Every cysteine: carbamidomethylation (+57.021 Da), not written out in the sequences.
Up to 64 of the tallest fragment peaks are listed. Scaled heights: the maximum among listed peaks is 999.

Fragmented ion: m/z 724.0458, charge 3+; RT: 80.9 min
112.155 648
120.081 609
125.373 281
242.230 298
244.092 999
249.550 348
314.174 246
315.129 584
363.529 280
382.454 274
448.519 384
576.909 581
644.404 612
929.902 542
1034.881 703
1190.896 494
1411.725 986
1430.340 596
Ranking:
* NEAVFLEQALTM(ox)YGLSVLR (60%)
What each peak is:
* 644.40 = y6
* 244.09 = b2
* 315.13 = b3
* 120.08 = immonium F

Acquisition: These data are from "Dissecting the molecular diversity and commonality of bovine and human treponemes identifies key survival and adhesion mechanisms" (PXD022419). The sample: organism: Treponema pedis; material: cell pellet. Enzyme used for proteolysis: trypsin. The peptides were measured on Q Exactive.